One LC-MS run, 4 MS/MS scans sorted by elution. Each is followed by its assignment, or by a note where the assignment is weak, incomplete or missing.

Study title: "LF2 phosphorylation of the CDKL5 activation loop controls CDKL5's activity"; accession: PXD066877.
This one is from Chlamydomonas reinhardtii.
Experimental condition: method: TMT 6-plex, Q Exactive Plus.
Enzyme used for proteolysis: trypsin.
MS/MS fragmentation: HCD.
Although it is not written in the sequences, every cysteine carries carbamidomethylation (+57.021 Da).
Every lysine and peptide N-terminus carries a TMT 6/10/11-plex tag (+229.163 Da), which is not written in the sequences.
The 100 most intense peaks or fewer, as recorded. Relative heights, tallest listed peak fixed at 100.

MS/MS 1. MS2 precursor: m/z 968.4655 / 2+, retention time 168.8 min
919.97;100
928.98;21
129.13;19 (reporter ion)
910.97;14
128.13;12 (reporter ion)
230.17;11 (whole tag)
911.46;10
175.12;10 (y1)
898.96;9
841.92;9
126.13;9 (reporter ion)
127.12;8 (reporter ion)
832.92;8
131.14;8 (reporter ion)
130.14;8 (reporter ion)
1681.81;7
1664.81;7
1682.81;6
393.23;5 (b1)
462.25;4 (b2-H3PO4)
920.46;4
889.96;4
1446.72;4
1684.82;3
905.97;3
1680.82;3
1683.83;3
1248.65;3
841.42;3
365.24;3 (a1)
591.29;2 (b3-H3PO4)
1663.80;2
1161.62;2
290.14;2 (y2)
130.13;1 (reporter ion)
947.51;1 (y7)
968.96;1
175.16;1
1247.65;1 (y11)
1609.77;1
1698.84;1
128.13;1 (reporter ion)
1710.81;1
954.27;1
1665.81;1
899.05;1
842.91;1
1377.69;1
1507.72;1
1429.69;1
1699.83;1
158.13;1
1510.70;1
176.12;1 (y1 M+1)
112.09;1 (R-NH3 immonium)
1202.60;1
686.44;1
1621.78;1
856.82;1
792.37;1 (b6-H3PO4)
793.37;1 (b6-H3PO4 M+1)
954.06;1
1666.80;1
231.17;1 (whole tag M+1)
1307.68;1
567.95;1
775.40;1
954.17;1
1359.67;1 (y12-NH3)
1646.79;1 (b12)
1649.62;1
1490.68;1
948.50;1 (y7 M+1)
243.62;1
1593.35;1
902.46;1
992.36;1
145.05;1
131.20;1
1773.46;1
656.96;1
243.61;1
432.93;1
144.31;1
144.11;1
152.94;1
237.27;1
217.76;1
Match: YS(+79.97)ESGGVGGGKEDR
Match probability: 0.75
Other contenders: YSES(+79.97)GGVGGGKEDR (confidence 0.15)
These differ only in where the modification sits.
From protein: Uncharacterized protein (CHLRE_03g161550v5, A8IFZ1)
Residues: 827-840
Precursor neutral mass: 1934.916 Da

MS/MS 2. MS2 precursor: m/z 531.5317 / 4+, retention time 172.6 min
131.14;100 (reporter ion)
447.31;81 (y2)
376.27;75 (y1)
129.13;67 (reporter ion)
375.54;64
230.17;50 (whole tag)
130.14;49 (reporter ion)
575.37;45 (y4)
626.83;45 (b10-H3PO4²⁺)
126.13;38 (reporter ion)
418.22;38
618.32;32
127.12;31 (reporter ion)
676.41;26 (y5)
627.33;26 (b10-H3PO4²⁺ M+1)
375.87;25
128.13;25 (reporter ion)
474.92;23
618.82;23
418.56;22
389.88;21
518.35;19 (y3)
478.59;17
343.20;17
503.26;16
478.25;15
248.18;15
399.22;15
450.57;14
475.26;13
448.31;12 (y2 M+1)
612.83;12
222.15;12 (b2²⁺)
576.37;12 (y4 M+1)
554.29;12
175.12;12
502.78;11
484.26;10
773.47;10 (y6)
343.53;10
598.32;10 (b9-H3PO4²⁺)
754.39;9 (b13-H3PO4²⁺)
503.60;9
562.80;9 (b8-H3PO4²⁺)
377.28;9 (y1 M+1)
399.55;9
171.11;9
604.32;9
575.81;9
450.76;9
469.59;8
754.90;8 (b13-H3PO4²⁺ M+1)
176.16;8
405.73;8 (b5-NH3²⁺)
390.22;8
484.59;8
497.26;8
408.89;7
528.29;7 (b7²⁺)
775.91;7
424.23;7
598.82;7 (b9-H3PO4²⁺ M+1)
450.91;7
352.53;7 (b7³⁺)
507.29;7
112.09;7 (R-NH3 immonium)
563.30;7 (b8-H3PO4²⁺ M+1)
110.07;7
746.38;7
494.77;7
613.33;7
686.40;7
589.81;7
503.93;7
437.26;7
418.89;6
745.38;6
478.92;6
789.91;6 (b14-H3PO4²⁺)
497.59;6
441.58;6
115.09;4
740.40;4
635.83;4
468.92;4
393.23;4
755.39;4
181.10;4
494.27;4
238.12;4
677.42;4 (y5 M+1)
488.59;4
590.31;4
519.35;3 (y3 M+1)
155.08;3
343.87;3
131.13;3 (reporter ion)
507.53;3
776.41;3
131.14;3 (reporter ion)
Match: GRPMRPMS(+79.97)AGPTGAAK
Match probability: 0.99
From protein: Uncharacterized protein (CHLRE_09g389150v5, A0A2K3DDM6)
Residues: 416-431
Precursor neutral mass: 2122.098 Da

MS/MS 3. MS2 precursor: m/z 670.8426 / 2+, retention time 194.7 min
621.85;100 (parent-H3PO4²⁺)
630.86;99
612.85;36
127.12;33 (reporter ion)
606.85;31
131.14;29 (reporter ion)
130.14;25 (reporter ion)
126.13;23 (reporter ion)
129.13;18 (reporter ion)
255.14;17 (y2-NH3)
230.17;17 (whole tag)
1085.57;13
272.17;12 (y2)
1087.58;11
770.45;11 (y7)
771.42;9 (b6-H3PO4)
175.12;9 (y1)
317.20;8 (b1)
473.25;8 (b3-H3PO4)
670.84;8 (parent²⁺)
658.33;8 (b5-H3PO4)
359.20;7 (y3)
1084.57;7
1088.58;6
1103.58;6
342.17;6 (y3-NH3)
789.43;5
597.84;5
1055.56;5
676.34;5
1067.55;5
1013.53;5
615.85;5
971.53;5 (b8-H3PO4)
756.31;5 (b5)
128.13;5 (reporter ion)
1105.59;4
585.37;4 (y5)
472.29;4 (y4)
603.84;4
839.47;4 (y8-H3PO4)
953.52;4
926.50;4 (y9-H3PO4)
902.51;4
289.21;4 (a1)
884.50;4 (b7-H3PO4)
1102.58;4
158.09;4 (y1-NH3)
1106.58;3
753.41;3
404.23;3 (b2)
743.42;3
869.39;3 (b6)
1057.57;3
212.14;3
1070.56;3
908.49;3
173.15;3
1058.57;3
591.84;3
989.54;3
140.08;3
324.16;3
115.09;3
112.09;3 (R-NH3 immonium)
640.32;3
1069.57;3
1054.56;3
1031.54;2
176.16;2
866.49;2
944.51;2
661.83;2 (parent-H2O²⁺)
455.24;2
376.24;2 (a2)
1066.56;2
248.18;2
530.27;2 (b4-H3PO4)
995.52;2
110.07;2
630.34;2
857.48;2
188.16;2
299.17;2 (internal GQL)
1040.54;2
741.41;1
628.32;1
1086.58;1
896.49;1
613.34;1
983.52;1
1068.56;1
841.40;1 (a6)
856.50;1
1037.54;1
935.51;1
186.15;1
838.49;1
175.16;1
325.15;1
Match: SSS(+79.97)GQLLSPR
Match probability: 0.90
Other contenders: SS(+79.97)SGQLLSPR (confidence 0.05)
These differ only in where the modification sits.
From protein: PAS domain-containing protein (CHLRE_17g698903v5, A0A2K3CNT5)
Residues: 1832-1841
Precursor neutral mass: 1339.671 Da

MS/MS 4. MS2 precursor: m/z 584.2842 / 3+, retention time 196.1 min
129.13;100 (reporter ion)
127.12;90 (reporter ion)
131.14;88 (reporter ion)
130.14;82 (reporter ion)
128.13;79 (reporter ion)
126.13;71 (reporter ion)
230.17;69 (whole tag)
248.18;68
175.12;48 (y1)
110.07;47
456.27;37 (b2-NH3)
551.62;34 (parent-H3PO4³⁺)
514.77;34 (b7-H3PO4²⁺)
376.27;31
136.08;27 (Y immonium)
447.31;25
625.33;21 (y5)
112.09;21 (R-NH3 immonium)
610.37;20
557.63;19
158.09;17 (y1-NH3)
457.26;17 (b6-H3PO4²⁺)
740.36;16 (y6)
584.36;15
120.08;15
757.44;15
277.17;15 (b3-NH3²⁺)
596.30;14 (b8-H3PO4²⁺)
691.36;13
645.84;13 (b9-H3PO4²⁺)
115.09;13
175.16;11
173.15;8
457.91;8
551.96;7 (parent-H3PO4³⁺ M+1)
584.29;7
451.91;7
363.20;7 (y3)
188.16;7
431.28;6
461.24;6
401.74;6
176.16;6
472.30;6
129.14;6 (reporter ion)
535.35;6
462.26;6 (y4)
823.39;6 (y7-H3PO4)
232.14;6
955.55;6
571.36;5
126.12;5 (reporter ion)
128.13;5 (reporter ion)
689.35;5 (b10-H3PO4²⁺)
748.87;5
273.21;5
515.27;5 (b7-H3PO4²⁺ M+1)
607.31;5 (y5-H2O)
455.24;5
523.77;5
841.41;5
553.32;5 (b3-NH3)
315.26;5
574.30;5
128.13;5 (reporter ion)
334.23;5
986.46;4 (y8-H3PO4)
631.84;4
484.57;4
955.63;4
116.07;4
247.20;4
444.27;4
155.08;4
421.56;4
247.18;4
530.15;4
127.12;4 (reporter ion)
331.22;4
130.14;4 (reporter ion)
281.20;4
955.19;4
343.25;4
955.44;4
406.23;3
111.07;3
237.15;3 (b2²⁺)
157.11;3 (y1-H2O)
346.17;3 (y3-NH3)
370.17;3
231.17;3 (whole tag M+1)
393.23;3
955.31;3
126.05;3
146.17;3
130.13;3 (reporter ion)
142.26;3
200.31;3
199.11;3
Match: SRPPYT(+79.97)DYVSTR
Match probability: 0.99
From protein: non-specific serine/threonine protein kinase (CHLRE_16g661100v5, A0A2K3CTL5)
Residues: 151-162
Precursor neutral mass: 1749.831 Da